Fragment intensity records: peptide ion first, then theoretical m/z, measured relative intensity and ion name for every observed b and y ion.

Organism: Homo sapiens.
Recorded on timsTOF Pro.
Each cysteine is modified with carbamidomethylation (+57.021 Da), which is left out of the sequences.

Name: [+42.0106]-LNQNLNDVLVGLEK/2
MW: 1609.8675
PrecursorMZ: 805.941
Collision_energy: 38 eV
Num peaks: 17
276.155 336 y2
389.239 612 y3
398.203 836 b3
446.261 999 y4
512.246 551 b4
545.329 491 y5
625.330 267 b5
658.413 930 y6
757.482 629 y7
854.400 224 b7
872.509 241 y8
953.469 568 b8
986.552 491 y9
1099.636 224 y10
1213.679 689 y11
1341.737 319 y12
1455.780 422 y13

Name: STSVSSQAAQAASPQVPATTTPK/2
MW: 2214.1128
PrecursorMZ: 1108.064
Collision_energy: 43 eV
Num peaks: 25
244.166 395 y2
345.213 160 y3
375.187 197 b4
446.261 122 y4
547.309 218 y5
618.346 378 y6
677.310 176 b7
715.398 999 y7
748.347 46 b8
814.467 264 y8
819.384 172 b9
942.525 176 y9
947.443 139 b10
1018.480 424 b11
1039.578 424 y10
1089.517 248 b12
1126.610 180 y11
1176.549 243 b13
1197.647 390 y12
1268.684 151 y13
1396.743 97 y14
1401.661 109 b15
1467.780 151 y15
1500.729 210 b16
1538.817 264 y16

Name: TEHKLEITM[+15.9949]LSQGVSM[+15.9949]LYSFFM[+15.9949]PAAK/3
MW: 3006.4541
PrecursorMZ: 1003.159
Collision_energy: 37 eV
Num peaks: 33
218.150 825 y2
386.240 935 y4
533.275 183 y5
606.818 449 b10++
609.336 376 b5
650.334 477 b11++
680.344 385 y6
714.364 532 b12++
738.378 458 b6
742.874 999 b13++
790.878 211 y14++
792.409 541 b14++
827.412 522 y7
851.462 339 b7
854.907 522 y15++
898.423 926 y16++
909.442 449 b16++
914.444 458 y8
952.510 541 b8
965.984 367 b17++
1047.516 788 b18++
1077.507 440 y9
1079.007 513 y19++
1091.032 605 b19++
1164.566 220 b20++
1190.591 247 y10
1212.629 284 b10
1256.612 467 y22++
1311.618 605 b22++
1395.663 559 b24++
1424.659 321 y12
1523.727 541 y13
1583.810 192 b14

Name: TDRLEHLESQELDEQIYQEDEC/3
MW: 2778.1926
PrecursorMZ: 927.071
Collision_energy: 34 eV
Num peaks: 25
308.091 461 y2
373.183 746 b3
423.118 648 y3
497.751 812 b8++
552.161 450 y4
605.297 856 b10++
615.310 549 b5
669.818 702 b11++
680.219 714 y5
726.360 670 b12++
783.873 659 b13++
843.283 823 y6
848.395 736 b14++
865.453 494 b7
912.424 593 b15++
956.367 999 y7
968.966 340 b16++
1050.498 692 b17++
1114.527 538 b18++
1179.048 582 b19++
1236.562 659 b20++
1301.083 362 b21++
1328.495 263 y10
1338.628 615 b11
1451.713 582 b12

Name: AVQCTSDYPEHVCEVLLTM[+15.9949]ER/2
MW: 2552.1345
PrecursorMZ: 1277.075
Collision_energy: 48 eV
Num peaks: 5
552.245 999 y4
647.282 190 b6
665.329 534 y5
925.372 448 b8
1166.554 637 y9

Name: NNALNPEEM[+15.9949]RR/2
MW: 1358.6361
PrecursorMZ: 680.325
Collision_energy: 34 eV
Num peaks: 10
229.093 523 b2
300.130 416 b3
413.214 999 b4
478.255 392 y3
527.257 297 b5
607.298 333 y4
736.341 119 y5
753.353 238 b7
833.393 285 y6
947.436 262 y7

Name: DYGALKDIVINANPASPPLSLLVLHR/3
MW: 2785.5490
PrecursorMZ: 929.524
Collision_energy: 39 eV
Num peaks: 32
336.119 339 b3
407.156 721 b4
425.262 365 y3
520.240 200 b5
524.330 382 y4
524.337 217 y9++
544.803 573 b10++
572.864 999 y10++
616.380 756 y11++
637.343 730 b12++
637.414 530 y5
648.335 130 b6
694.364 643 b13++
700.425 678 y13++
757.446 504 y14++
763.362 400 b7
778.409 495 b15++
821.925 374 b16++
870.452 460 b17++
876.446 408 b8
906.528 182 y17++
918.978 382 b18++
975.515 417 b9
975.520 495 b19++
1047.667 278 y9
1075.578 408 b21++
1088.599 374 b10
1144.720 478 y10
1202.642 87 b11
1231.752 365 y11
1387.722 209 b13
1642.844 339 b16

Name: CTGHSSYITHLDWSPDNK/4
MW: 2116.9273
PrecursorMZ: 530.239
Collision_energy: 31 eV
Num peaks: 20
261.156 344 y2
376.183 417 y3
456.166 397 b4
473.235 549 y4
556.262 390 y9++
560.267 417 y5
572.746 318 b10++
606.786 999 y10++
629.288 370 b11++
630.230 218 b6
686.801 668 b12++
744.859 318 y12++
746.347 522 y6
788.376 284 y13++
793.293 681 b7
861.374 337 y7
906.377 159 b8
1007.425 152 b9
1111.517 172 y9
1325.648 152 y11

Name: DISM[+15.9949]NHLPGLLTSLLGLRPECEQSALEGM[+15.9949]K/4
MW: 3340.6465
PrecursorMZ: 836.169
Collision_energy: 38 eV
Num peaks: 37
229.118 181 b2
294.148 282 y2
351.170 375 y3
480.212 697 y4
491.227 369 b9++
547.769 637 b10++
577.229 463 b5
593.296 322 y5
604.311 986 b11++
654.834 597 b12++
664.333 684 y6
697.800 442 y12++
698.350 396 b13++
714.288 476 b6
751.365 510 y7
754.893 309 b14++
775.851 329 y13++
827.372 476 b7
832.393 369 y14++
839.945 617 b16++
860.903 999 y15++
879.424 248 y8
917.445 952 y16++
973.987 697 y17++
974.538 282 b18++
981.446 288 b9
1017.503 972 y18++
1023.064 282 b19++
1068.027 382 y19++
1094.530 154 b10
1124.569 342 y20++
1168.497 329 y10
1209.622 396 y22++
1258.148 154 y23++
1297.540 389 y11
1308.662 74 b12
1395.694 141 b13

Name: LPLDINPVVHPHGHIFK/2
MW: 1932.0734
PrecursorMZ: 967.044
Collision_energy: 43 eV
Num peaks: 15
324.228 547 b3
439.255 999 b4
544.324 250 y4
552.339 428 b5
601.346 583 y5
666.382 595 b6
738.405 666 y6
835.457 761 y7
862.503 511 b8
961.572 523 b9
972.516 642 y8
1071.585 131 y9
1098.631 416 b10
1267.706 559 y11
1526.823 285 b14

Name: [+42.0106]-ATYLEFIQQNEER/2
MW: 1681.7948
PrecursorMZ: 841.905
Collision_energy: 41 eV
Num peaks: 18
215.103 49 b2
304.162 150 y2
378.166 887 b3
433.204 95 y3
491.250 966 b4
547.247 564 y4
620.293 719 b5
675.306 465 y5
767.361 216 b6
803.364 999 y6
880.445 92 b7
916.448 588 y7
1063.517 455 y8
1136.562 67 b9
1192.559 355 y9
1305.643 84 y10
1379.648 48 b11
1468.707 15 y11